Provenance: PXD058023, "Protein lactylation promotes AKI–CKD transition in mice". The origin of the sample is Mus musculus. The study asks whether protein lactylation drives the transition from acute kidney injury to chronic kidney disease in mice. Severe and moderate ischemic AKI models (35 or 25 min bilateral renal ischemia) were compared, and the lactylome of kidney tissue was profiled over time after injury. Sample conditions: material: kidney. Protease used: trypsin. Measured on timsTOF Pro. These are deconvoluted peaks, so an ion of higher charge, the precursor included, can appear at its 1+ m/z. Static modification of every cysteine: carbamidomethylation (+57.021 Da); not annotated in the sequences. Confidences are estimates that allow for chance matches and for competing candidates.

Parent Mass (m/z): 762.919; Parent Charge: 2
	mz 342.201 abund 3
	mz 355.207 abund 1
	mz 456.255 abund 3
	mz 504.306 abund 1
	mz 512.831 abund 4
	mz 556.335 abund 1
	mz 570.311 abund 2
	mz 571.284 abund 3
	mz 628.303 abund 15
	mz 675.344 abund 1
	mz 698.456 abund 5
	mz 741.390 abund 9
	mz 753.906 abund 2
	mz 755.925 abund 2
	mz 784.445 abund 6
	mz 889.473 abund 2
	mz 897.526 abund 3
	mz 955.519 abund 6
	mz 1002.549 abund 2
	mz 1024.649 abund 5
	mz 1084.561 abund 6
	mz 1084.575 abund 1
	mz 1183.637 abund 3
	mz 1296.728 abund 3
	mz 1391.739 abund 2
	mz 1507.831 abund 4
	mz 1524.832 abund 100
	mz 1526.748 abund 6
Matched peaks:
* 355.207 = y(3)
* 456.255 = y(4)
* 571.284 = y(5)
* 628.303 = y(6)
* 741.390 = y(7)
* 955.519 = y(8)
* 1084.561 = y(9)
* 1183.637 = y(10)
* 1296.728 = y(11)
* 342.201 = b(3)
* 570.311 = b(5)
* 784.445 = b(6)
* 897.526 = b(7)
* 753.906 = precursor-H2O(2+)
* 1524.832 = precursor
* 556.335 = internal LVEK(+86.04)
Likeliest peptide: LDLVEK(+86.04)IGDTHAK
How sure: probable, 90%
Chemical formula: C67H113N17O23 | Intensity explained: 83% | Bonds covered: 9 of 12 | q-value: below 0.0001 | Organism: Mus musculus | Precursor neutral mass: 1523.823 Da | Order taken from the database: L1-D2, H11-K13